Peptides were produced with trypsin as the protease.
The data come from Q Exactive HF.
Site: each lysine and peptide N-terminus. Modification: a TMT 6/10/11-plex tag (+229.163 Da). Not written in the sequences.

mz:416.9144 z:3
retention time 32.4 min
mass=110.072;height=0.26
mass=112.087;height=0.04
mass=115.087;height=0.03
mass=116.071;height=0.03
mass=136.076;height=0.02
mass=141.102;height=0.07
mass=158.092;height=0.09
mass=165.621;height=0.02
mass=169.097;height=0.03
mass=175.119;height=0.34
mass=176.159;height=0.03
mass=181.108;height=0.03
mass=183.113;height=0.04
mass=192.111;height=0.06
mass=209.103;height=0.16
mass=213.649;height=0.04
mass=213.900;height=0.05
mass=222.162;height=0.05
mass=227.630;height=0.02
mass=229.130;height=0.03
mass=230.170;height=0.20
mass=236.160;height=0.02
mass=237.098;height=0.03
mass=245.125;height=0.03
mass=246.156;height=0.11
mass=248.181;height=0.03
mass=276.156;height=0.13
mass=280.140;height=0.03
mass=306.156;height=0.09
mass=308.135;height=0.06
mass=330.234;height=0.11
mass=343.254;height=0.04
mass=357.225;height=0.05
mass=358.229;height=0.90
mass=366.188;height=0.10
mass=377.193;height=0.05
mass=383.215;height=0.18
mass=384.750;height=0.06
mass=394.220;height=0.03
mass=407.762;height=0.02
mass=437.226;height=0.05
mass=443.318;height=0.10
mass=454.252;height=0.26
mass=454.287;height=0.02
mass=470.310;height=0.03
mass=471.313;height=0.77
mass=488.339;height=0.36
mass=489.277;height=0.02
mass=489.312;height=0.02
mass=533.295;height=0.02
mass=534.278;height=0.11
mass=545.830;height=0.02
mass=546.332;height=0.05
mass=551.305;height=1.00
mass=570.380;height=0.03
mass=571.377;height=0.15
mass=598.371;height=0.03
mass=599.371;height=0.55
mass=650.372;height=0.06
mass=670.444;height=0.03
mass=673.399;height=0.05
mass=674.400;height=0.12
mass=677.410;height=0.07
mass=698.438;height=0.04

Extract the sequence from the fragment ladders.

Precursor m/z 416.9144, charge 3+, neutral mass 1247.721 Da.

y ladder as read from the C-terminus, with water plus a proton (19.018) as the base:
y1 175.119: +156.101 = R
y2 246.156: +71.037 = A
y3 383.215: +137.059 = H
y4 454.252: +71.037 = A
y5 551.305: +97.053 = P
y6 650.372: +99.067 = V
Delta mass, final y ion to intact peptide (MH+): 598.36 = a gap of unknown composition

Series: b; read from: N-terminus; start: a proton (1.007):
b1 358.229: +357.222 = Q with the terminal +229.16
b2 471.313: +113.084 = L/I
b3 599.371: +128.058 = Q
b4 698.438: +99.067 = V

The peptide comes out as QLQVPAHAR, calculated mass 1247.730 Da. Telling L from I takes more than these masses.

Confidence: 0.99
Assignments:
y1	175.119
y2	246.156
y3	383.215
y3²⁺	192.111
y4	454.252
y4²⁺	227.630
y5	551.305
y5²⁺	276.156
y6	650.372
b1	358.229
b2	471.313
b3	599.371
b4	698.438
y1-NH3	158.092
y2-NH3	229.130
y3-NH3	366.188
y4-NH3	437.226
y5-NH3	534.278
b2-NH3	454.287
a1	330.234
a2	443.318
a3	571.377
a4	670.444
internal PA-CO	141.102
internal PA	169.097
internal AH-CO	181.108
internal AH	209.103
internal AHA	280.140
internal PAH	306.156
internal PAHA	377.193
imm H	110.072
imm R-NH3	112.087
tag ion	230.170